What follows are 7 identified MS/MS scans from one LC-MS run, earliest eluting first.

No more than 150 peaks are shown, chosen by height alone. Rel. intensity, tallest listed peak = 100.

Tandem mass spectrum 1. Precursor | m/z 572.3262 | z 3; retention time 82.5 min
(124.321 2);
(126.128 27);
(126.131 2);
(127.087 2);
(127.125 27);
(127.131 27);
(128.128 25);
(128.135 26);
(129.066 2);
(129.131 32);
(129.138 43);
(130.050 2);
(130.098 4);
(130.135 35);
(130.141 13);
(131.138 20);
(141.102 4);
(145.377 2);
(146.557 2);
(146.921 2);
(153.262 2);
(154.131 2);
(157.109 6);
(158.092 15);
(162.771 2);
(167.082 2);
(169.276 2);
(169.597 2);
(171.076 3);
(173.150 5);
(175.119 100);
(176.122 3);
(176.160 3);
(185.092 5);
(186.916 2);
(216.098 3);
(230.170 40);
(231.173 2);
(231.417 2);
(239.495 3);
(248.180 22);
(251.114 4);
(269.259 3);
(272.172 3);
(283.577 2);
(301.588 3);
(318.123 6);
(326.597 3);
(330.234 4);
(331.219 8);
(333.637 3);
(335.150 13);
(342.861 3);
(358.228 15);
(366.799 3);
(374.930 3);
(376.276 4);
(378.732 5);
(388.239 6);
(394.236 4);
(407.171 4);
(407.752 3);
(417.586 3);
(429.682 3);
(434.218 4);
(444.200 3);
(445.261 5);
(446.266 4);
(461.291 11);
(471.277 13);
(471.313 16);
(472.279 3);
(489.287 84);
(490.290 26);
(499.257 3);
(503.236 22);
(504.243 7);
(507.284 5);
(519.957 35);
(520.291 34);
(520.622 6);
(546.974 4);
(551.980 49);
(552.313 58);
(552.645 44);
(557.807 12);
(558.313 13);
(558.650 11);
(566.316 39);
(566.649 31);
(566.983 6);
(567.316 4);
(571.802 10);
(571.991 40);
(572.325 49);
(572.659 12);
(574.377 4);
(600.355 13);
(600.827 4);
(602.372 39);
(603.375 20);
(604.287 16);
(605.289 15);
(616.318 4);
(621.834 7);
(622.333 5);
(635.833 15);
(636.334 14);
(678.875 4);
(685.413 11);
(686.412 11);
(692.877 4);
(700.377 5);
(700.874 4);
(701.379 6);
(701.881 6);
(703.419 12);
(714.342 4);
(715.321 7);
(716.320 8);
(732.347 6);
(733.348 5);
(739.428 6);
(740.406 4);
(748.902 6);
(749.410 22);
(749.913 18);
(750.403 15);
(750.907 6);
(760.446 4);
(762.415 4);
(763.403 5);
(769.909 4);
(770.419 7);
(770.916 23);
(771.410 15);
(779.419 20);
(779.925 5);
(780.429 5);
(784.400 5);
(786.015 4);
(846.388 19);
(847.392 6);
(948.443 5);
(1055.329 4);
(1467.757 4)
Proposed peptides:
* (+229.16)-QLEREQEQLRR at M+1, confident
PTMs: a TMT 6/10/11-plex tag on the N-terminus; Intensity explained: 44%; Bonds covered: 8 of 10; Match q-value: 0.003
Peaks accounted for:
mz,ion
126.128,tag reporter
126.131,tag reporter
127.125,tag reporter
127.131,tag reporter
128.128,tag reporter
128.135,tag reporter
129.131,tag reporter
129.138,tag reporter
130.135,tag reporter
130.141,tag reporter
131.138,tag reporter
157.109,y1-H2O
158.092,y1-NH3
175.119,y1
176.122,y1 isotope
230.170,cleaved tag
231.173,cleaved tag isotope
330.234,a1
331.219,y2
358.228,b1
378.732,b4^2+
471.313,b2
507.284,b6^2+
557.807,y8^2+
558.313,y8^2+ isotope
566.316,precursor-NH3^3+
566.649,precursor-NH3^3+ isotope
566.983,precursor-NH3^3+ 2nd isotope
567.316,precursor-NH3^3+ 3rd isotope
571.991,precursor^3+
572.325,precursor^3+ isotope
572.659,precursor^3+ 2nd isotope
600.355,b3
635.833,b8^2+
636.334,b8^2+ isotope
678.875,y10^2+
739.428,b4-NH3
770.419,b10^2+
770.916,b10^2+ isotope

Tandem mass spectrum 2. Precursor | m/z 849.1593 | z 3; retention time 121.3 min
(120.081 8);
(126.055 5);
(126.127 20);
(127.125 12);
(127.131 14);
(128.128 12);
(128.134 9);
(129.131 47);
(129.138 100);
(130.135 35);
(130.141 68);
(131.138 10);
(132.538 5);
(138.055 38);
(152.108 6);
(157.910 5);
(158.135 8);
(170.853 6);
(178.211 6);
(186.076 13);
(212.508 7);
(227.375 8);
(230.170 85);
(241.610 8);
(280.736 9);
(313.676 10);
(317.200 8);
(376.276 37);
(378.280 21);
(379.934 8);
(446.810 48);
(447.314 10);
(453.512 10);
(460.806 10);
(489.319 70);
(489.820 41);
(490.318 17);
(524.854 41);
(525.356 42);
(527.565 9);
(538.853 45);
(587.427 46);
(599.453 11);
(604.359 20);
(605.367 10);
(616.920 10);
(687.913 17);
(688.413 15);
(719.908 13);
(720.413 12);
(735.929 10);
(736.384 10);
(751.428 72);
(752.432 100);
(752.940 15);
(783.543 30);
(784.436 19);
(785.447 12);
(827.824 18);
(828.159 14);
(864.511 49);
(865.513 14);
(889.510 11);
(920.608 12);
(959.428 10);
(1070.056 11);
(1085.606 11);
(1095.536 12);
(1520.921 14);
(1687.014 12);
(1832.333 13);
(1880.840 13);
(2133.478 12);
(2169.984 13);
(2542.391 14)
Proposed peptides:
* (+229.16)-K(+229.16)PVHGVM(+15.99)TNEIIFNNK(+229.16) at M+1, confident
PTMs: a TMT 6/10/11-plex tag on the N-terminus, a TMT 6/10/11-plex tag on K1, oxidation on M7 and a TMT 6/10/11-plex tag on K16; Intensity explained: 63%; Bonds covered: 11 of 15; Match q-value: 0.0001
Peaks accounted for:
mz,ion
120.081,immonium F
126.127,tag reporter
127.125,tag reporter
127.131,tag reporter
128.128,tag reporter
128.134,tag reporter
129.131,tag reporter
129.138,tag reporter
130.135,tag reporter
130.141,tag reporter
131.138,tag reporter
230.170,cleaved tag
376.276,y1
460.806,b4^2+
489.319,b5^2+
489.820,b5^2+ isotope
490.318,b5^2+ 2nd isotope
538.853,b6^2+
587.427,b1
604.359,y3
605.367,y3 isotope
719.908,b9^2+
720.413,b9^2+ isotope
751.428,y4
752.432,y4 isotope
783.543,b3
784.436,b10^2+
864.511,y5
865.513,y5 isotope
920.608,b4

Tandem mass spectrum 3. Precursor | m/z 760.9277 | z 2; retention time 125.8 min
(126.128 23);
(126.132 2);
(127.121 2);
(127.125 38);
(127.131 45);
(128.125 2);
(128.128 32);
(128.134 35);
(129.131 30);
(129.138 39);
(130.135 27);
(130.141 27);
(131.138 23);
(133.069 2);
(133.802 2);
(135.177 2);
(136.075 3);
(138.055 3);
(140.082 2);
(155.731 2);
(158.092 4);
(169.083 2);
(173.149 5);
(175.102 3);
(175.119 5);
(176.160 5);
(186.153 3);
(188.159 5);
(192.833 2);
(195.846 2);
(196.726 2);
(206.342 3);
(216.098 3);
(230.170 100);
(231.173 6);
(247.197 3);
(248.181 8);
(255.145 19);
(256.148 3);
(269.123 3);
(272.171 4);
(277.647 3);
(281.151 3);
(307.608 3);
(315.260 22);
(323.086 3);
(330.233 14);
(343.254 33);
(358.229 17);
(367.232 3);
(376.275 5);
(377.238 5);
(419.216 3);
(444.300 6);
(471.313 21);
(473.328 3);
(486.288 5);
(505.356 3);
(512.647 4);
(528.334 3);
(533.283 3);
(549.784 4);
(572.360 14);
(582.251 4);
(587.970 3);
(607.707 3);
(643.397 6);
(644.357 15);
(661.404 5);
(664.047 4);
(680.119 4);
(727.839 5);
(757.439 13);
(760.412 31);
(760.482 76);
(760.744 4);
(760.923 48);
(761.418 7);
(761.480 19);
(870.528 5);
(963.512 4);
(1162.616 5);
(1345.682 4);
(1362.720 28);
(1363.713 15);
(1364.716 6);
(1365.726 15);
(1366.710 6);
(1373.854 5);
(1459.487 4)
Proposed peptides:
* (+229.16)-QQASILSQYPR at M+1, confident
PTMs: a TMT 6/10/11-plex tag on the N-terminus; Intensity explained: 52%; Bonds covered: 8 of 10; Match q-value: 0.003
Peaks accounted for:
mz,ion
126.128,tag reporter
126.132,tag reporter
127.121,tag reporter
127.125,tag reporter
127.131,tag reporter
128.125,tag reporter
128.128,tag reporter
128.134,tag reporter
129.131,tag reporter
129.138,tag reporter
130.135,tag reporter
130.141,tag reporter
131.138,tag reporter
136.075,immonium Y
158.092,y1-NH3
175.119,y1
230.170,cleaved tag
231.173,cleaved tag isotope
255.145,y2-NH3
256.148,y2-NH3 isotope
272.171,y2
330.233,a1
358.229,b1
486.288,b2
644.357,b4
757.439,b5
870.528,b6
963.512,y8
1162.616,y10

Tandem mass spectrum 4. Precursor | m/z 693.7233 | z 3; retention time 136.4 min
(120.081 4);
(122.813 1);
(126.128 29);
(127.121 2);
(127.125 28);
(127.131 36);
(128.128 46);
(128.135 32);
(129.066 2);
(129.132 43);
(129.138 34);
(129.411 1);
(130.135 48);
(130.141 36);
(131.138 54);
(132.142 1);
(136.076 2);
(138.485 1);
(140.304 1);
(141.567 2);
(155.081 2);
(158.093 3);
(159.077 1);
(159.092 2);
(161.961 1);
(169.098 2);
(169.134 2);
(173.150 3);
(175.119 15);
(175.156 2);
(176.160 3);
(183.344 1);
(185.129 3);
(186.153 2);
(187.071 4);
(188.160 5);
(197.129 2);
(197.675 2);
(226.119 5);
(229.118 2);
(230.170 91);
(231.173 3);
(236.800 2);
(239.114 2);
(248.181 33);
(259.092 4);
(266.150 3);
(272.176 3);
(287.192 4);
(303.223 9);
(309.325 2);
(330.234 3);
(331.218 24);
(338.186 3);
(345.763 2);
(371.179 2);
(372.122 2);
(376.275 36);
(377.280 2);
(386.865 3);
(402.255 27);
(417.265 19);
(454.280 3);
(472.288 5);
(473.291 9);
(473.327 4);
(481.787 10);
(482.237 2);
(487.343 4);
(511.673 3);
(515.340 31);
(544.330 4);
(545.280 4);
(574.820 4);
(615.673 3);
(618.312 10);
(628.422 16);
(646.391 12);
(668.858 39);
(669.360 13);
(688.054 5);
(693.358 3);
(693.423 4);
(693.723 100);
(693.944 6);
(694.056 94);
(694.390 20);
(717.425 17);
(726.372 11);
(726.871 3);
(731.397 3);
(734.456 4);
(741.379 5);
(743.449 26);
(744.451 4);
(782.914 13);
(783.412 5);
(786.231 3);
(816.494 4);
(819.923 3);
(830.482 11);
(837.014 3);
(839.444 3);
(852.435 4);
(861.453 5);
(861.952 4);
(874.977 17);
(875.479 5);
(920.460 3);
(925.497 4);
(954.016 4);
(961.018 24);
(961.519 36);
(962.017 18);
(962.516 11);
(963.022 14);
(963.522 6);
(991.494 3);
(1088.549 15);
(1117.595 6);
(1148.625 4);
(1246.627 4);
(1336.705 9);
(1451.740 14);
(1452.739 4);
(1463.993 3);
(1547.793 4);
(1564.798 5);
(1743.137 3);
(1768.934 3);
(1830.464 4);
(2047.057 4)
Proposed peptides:
* (+229.16)-TALIN(+0.98)STGEEVAMRK(+229.16), confident
PTMs: a TMT 6/10/11-plex tag on the N-terminus, deamidation on N5 and a TMT 6/10/11-plex tag on K15; Error: +1.6 ppm; Intensity explained: 75%; Bonds covered: 12 of 14; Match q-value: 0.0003
Peaks accounted for:
mz,ion
126.128,tag reporter
127.121,tag reporter
127.125,tag reporter
127.131,tag reporter
128.128,tag reporter
128.135,tag reporter
129.132,tag reporter
129.138,tag reporter
130.135,tag reporter
130.141,tag reporter
131.138,tag reporter
132.142,tag reporter isotope
159.077,internal TG
185.129,internal AL
187.071,internal GE
229.118,internal IN(+0.98)
230.170,cleaved tag
231.173,cleaved tag isotope
259.092,internal EE
303.223,a1
331.218,b1
376.275,y1
377.280,y1 isotope
402.255,b2
417.265,y5^2+
481.787,y6^2+
487.343,a3
515.340,b3
574.820,y8^2+
628.422,b4
646.391,y3-NH3
668.858,y10^2+
669.360,y10^2+ isotope
688.054,precursor-NH3^3+
693.723,precursor^3+
694.056,precursor^3+ isotope
694.390,precursor^3+ 2nd isotope
717.425,y4-NH3
726.372,y11^2+
726.871,y11^2+ isotope
734.456,y4
743.449,b5
744.451,b5 isotope
782.914,y12^2+
783.412,y12^2+ isotope
816.494,y5-NH3
830.482,b6
839.444,y13^2+
852.435,b14^2+
874.977,y14^2+
875.479,y14^2+ isotope
1117.595,b9
1148.625,y8
1246.627,b10
1336.705,y10
1451.740,y11
1452.739,y11 isotope
1547.793,b13
1564.798,y12

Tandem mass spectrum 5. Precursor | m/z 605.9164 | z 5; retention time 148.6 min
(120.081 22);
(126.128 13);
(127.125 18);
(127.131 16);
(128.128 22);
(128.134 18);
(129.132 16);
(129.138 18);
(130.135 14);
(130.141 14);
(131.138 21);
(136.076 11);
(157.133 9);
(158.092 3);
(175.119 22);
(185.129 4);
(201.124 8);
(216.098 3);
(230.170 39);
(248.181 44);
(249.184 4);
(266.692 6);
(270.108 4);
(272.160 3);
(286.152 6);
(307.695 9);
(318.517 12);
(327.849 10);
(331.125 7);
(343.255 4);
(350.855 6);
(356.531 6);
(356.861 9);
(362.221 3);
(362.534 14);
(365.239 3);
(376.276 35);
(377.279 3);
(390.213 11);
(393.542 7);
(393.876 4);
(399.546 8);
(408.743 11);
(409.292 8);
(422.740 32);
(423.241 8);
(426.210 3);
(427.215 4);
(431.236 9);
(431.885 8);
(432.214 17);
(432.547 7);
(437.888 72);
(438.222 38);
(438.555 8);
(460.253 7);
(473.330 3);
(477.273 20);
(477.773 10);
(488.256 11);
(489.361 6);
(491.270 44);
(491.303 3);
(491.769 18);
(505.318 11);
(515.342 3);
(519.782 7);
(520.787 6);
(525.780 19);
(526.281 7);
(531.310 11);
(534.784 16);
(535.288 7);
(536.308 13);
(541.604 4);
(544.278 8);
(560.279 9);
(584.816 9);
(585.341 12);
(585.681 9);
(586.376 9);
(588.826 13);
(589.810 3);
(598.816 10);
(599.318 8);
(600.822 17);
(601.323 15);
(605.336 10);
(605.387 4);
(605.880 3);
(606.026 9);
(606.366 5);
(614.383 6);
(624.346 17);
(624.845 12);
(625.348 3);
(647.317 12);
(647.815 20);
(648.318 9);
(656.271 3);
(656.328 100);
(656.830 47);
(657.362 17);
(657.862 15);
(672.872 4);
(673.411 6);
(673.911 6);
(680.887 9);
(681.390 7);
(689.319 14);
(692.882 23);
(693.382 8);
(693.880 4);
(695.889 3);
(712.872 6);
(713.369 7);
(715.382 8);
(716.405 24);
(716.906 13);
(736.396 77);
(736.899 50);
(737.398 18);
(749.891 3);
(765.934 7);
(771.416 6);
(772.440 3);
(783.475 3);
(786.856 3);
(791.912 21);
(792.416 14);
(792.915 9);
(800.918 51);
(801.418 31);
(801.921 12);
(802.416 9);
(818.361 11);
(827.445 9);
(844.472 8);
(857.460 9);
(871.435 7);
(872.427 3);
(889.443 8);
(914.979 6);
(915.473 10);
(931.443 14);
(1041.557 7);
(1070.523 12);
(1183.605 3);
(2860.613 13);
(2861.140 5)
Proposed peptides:
* (+229.16)-LRDTEHSQDLESALIRLEEEQQR at M+1, confident
PTMs: a TMT 6/10/11-plex tag on the N-terminus; Intensity explained: 67%; Bonds covered: 19 of 22; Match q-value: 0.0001
Peaks accounted for:
mz,ion
126.128,tag reporter
127.125,tag reporter
127.131,tag reporter
128.128,tag reporter
128.134,tag reporter
129.132,tag reporter
129.138,tag reporter
130.135,tag reporter
130.141,tag reporter
131.138,tag reporter
157.133,internal AL-CO
158.092,y1-NH3
175.119,y1
185.129,internal AL
216.098,internal SQ
230.170,cleaved tag
272.160,internal SAL
286.152,y2-NH3
307.695,b3^2+
327.849,b6^3+
331.125,internal SQD
343.255,b1
356.861,b7^3+
399.546,b8^3+
422.740,b5^2+
423.241,b5^2+ isotope
431.236,y3
437.888,b9^3+
438.222,b9^3+ isotope
438.555,b9^3+ 2nd isotope
491.270,b6^2+
491.769,b6^2+ isotope
525.780,b7-H2O^2+
526.281,b7-H2O^2+ isotope
534.784,b7^2+
535.288,b7^2+ isotope
544.278,y8^2+
560.279,y4
589.810,b8-H2O^2+
598.816,b8^2+
599.318,b8^2+ isotope
600.822,y9^2+
601.323,y9^2+ isotope
614.383,b3
647.317,b9-H2O^2+
647.815,b9-NH3^2+
648.318,b9-NH3^2+ isotope
656.328,b9^2+
656.830,b9^2+ isotope
657.362,y10^2+
657.862,y10^2+ isotope
689.319,y5
692.882,y11^2+
693.382,y11^2+ isotope
693.880,y11^2+ 2nd isotope
712.872,b10^2+
713.369,b10^2+ isotope
736.396,y12^2+
736.899,y12^2+ isotope
737.398,y12^2+ 2nd isotope
791.912,y13-H2O^2+
792.416,y13-H2O^2+ isotope
792.915,y13-H2O^2+ 2nd isotope
800.918,y13^2+
801.418,y13^2+ isotope
801.921,y13^2+ 2nd isotope
802.416,y13^2+ 3rd isotope
818.361,y6
827.445,b5-NH3
844.472,b5
857.460,y14^2+
914.979,y15^2+
915.473,y15^2+ isotope
931.443,y7
1070.523,y8-NH3
1183.605,y9-NH3

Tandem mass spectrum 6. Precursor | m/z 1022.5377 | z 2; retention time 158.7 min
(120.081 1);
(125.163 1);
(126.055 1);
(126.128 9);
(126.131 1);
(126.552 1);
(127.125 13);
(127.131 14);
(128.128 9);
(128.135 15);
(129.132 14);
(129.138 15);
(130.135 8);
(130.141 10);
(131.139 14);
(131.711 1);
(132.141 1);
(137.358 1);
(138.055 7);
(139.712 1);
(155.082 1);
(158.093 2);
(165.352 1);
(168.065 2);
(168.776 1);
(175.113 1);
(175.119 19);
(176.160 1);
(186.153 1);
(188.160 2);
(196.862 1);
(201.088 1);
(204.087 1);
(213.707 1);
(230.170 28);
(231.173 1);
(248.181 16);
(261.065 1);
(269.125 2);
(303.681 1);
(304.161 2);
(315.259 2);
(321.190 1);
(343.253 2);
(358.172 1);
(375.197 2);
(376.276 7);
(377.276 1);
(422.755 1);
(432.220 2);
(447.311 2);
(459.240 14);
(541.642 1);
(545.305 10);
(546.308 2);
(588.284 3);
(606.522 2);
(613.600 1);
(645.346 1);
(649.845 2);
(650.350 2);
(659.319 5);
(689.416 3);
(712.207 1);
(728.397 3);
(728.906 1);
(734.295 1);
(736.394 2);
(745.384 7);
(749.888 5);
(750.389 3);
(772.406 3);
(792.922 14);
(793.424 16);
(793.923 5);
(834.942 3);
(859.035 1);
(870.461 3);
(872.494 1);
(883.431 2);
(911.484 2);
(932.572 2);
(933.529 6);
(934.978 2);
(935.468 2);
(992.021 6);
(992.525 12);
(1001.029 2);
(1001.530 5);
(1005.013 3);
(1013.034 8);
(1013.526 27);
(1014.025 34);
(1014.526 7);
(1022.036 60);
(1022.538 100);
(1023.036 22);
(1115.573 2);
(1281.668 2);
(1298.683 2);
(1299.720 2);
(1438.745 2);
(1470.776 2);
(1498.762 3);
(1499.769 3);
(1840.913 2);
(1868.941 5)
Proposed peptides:
* (+229.16)-NDEALRQLEAELGAER at M+1, confident
PTMs: a TMT 6/10/11-plex tag on the N-terminus; Intensity explained: 81%; Bonds covered: 11 of 15; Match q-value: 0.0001
Peaks accounted for:
mz,ion
126.128,tag reporter
126.131,tag reporter
127.125,tag reporter
127.131,tag reporter
128.128,tag reporter
128.135,tag reporter
129.132,tag reporter
129.138,tag reporter
130.135,tag reporter
130.141,tag reporter
131.139,tag reporter
132.141,tag reporter isotope
158.093,y1-NH3
175.119,y1
201.088,internal EA
230.170,cleaved tag
231.173,cleaved tag isotope
304.161,y2
358.172,y3-NH3
375.197,y3
432.220,y4
459.240,b2
545.305,y5
546.308,y5 isotope
588.284,b3
649.845,b9^2+
650.350,b9^2+ isotope
659.319,b4
728.397,y13^2+
745.384,y7
749.888,b11^2+
750.389,b11^2+ isotope
772.406,b5
792.922,y14^2+
793.424,y14^2+ isotope
793.923,y14^2+ 2nd isotope
834.942,b13^2+
870.461,b14^2+
911.484,b6-NH3
934.978,b15^2+
1013.034,precursor-H2O^2+
1013.526,precursor-NH3^2+
1014.025,precursor-NH3^2+ isotope
1014.526,precursor-NH3^2+ 2nd isotope
1022.036,precursor^2+
1022.538,precursor^2+ isotope
1023.036,precursor^2+ 2nd isotope
1115.573,y10
1281.668,b9-NH3
1298.683,b9
1470.776,a11
1498.762,b11
1499.769,b11 isotope
1868.941,b15

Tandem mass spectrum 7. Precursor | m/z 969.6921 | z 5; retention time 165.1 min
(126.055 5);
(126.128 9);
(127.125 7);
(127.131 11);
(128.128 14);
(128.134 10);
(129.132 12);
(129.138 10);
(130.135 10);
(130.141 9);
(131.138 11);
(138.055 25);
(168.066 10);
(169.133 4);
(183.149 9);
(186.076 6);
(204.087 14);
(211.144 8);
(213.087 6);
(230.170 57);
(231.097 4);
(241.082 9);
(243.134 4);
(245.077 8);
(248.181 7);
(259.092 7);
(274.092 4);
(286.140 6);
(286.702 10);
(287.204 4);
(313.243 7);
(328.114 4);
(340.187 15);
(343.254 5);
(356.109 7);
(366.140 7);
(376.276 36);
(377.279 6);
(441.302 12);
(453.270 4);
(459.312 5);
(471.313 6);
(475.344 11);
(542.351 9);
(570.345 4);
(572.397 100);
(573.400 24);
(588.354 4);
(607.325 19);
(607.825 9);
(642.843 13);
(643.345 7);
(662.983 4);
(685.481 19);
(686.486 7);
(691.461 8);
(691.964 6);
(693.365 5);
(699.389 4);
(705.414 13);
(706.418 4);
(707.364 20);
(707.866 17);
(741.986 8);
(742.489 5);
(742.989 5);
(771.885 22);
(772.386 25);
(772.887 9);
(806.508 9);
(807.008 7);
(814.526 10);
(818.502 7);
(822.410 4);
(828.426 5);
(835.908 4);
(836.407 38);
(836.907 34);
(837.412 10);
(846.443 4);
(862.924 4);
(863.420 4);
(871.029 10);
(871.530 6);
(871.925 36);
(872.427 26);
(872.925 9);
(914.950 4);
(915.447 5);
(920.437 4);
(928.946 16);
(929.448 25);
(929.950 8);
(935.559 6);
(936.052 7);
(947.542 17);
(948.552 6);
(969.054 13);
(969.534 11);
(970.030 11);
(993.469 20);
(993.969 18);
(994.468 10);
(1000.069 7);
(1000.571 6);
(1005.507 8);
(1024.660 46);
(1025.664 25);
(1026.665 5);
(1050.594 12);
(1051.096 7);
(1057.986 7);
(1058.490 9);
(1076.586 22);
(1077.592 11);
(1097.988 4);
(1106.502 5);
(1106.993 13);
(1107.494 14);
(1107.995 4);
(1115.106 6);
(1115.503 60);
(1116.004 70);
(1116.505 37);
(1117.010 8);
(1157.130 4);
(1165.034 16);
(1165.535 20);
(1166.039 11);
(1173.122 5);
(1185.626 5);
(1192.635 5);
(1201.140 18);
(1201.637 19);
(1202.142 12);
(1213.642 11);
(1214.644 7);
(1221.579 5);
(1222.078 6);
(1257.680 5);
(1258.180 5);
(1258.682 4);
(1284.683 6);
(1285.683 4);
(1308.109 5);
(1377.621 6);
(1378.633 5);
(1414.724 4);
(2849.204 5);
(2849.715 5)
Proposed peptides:
* (+229.16)-LQAYLEEHAEEEANEEDVLGDETEEEETK(+229.16)PIELPVK(+229.16) at M+2, confident
PTMs: a TMT 6/10/11-plex tag on the N-terminus, a TMT 6/10/11-plex tag on K29 and a TMT 6/10/11-plex tag on K36; Intensity explained: 87%; Bonds covered: 32 of 35; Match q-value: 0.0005
Peaks accounted for:
mz,ion
126.128,tag reporter
127.125,tag reporter
127.131,tag reporter
128.128,tag reporter
128.134,tag reporter
129.132,tag reporter
129.138,tag reporter
130.135,tag reporter
130.141,tag reporter
131.138,tag reporter
183.149,internal PI-CO
211.144,internal PI
213.087,internal ET-H2O
230.170,cleaved tag
231.097,internal ET
241.082,internal EE-H2O
243.134,internal LE
245.077,internal ED
259.092,internal EE
286.140,internal LGD
286.702,y3^2+
287.204,y3^2+ isotope
340.187,internal PIE
343.254,b1
376.276,y1
377.279,y1 isotope
441.302,internal TK(+229.16)-H2O
453.270,internal PIEL
459.312,internal TK(+229.16)
471.313,b2
475.344,y2
542.351,b3
570.345,internal ETK(+229.16)-H2O
572.397,y3
573.400,y3 isotope
588.354,internal ETK(+229.16)
607.325,b8^2+
607.825,b8^2+ isotope
642.843,b9^2+
643.345,b9^2+ isotope
685.481,y4
686.486,y4 isotope
691.461,y8^2+
691.964,y8^2+ isotope
705.414,b4
706.418,b4 isotope
707.364,b10^2+
707.866,b10^2+ isotope
741.986,y9^2+
742.489,y9^2+ isotope
742.989,y9^2+ 2nd isotope
771.885,b11^2+
772.386,b11^2+ isotope
772.887,b11^2+ 2nd isotope
806.508,y10^2+
807.008,y10^2+ isotope
814.526,y5
818.502,b5
836.407,b12^2+
836.907,b12^2+ isotope
837.412,b12^2+ 2nd isotope
862.924,b13-H2O^2+
863.420,b13-NH3^2+
871.029,y11^2+
871.530,y11^2+ isotope
871.925,b13^2+
872.427,b13^2+ isotope
872.925,b13^2+ 2nd isotope
920.437,b14-NH3^2+
928.946,b14^2+
929.448,b14^2+ isotope
929.950,b14^2+ 2nd isotope
935.559,y12^2+
936.052,y12^2+ isotope
947.542,b6
948.552,b6 isotope
993.469,b15^2+
993.969,b15^2+ isotope
994.468,b15^2+ 2nd isotope
1000.069,y13^2+
1000.571,y13^2+ isotope
1024.660,y7
1025.664,y7 isotope
1026.665,y7 2nd isotope
1050.594,y14^2+
1051.096,y14^2+ isotope
1057.986,b16^2+
1058.490,b16^2+ isotope
1076.586,b7
1077.592,b7 isotope
1106.502,b17-H2O^2+
1106.993,b17-NH3^2+
1107.494,b17-NH3^2+ isotope
1107.995,b17-NH3^2+ 2nd isotope
1115.503,b17^2+
1116.004,b17^2+ isotope
1116.505,b17^2+ 2nd isotope
1117.010,b17^2+ 3rd isotope
1165.034,b18^2+
1165.535,b18^2+ isotope
1166.039,b18^2+ 2nd isotope
1192.635,y17-NH3^2+
1201.140,y17^2+
1201.637,y17^2+ isotope
1202.142,y17^2+ 2nd isotope
1213.642,b8
1214.644,b8 isotope
1221.579,b19^2+
1222.078,b19^2+ isotope
1257.680,y18^2+
1258.180,y18^2+ isotope
1258.682,y18^2+ 2nd isotope
1284.683,b9
1285.683,b9 isotope

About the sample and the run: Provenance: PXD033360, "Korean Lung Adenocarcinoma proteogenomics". The sample was taken from Homo sapiens. Conditions of this sample: material: lung tissue; clinical group: never-smoker lung adenocarcinoma without EGFR or ALK alteration; extract: tryptic peptides, high-pH reversed-phase fraction, global proteome; fraction: 18. Digestion was done with trypsin. MS/MS on Q Exactive, fragmentation by HCD.